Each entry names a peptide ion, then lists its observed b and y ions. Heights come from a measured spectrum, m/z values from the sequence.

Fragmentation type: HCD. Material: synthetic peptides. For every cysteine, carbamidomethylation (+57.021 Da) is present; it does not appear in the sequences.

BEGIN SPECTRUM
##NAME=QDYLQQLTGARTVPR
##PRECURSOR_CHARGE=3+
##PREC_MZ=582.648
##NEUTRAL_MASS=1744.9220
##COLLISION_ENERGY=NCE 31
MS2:
175.1190,3% [y1] / 244.0928,13% [b2] / 272.1717,2% [y2] / 350.2166,1% [y6 2+] / 378.7274,9% [y7 2+] / 407.1561,10% [b3]
429.2512,17% [y8 2+] / 472.2878,1% [y4] / 485.7932,29% [y9 2+] / 520.2402,2% [b4] / 549.8226,72% [y10 2+] / 613.8518,100% [y11 2+]
670.3939,42% [y12 2+] / 751.9255,40% [y13 2+] / 809.4390,16% [y14 2+]
END SPECTRUM

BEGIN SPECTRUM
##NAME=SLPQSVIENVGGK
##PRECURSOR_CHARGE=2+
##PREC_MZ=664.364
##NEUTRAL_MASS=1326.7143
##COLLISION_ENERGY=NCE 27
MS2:
201.1234,2% [b2] / 261.1557,2% [y3] / 474.2671,1% [y5] / 564.3064,100% [y11 2+] / 603.3097,2% [y6] / 716.3937,7% [y7]
815.4622,3% [y8] / 902.4942,14% [y9] / 1030.5527,3% [y10] / 1127.6055,7% [y11]
END SPECTRUM

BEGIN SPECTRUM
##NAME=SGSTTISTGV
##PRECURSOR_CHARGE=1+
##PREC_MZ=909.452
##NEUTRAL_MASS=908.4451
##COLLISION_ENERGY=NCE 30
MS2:
175.1077,18% [y2] / 232.0928,27% [b3] / 276.1554,33% [y3] / 333.1405,30% [b4] / 363.1874,39% [y4] / 434.1881,100% [b5]
476.2715,27% [y5] / 547.2722,58% [b6] / 634.3043,27% [b7]
END SPECTRUM

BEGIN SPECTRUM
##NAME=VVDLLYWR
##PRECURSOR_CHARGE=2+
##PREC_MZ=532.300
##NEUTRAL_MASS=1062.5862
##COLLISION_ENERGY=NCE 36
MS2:
175.1190,24% [y1] / 199.1441,20% [b2] / 314.1711,24% [b3] / 361.1983,10% [y2] / 524.2616,27% [y3] / 637.3456,31% [y4]
750.4297,39% [y5] / 865.4567,100% [y6] / 964.5251,15% [y7]
END SPECTRUM

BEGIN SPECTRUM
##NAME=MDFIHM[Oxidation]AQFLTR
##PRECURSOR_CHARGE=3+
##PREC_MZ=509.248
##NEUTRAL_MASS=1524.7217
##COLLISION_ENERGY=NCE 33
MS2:
175.1190,21% [y1] / 247.0747,40% [b2] / 268.6632,1% [y4 2+] / 276.1666,21% [y2] / 322.6467,2% [b5 2+] / 389.2507,31% [y3]
394.1431,8% [b3] / 396.1644,2% [b6 2+] / 431.6830,2% [b7 2+] / 510.2582,100% [y8 2+] / 536.3191,57% [y4] / 566.8002,19% [y9 2+]
640.3344,24% [y10 2+] / 644.2861,3% [b5] / 664.3777,26% [y5] / 697.8479,46% [y11 2+] / 735.4148,57% [y6] / 862.3586,4% [b7]
882.4502,32% [y7] / 990.4172,2% [b8] / 1019.5091,18% [y8] / 1132.5931,1% [y9]
END SPECTRUM

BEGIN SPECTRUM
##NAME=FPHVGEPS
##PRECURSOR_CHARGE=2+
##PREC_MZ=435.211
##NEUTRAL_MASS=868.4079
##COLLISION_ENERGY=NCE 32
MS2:
106.0499,3% [y1] / 203.1026,100% [y2] / 245.1284,4% [b2] / 382.1874,21% [b3] / 382.6899,3% [b7 2+] / 481.2558,9% [b4]
538.2772,7% [b5] / 625.2940,2% [y6] / 667.3198,35% [b6] / 722.3468,2% [y7]
END SPECTRUM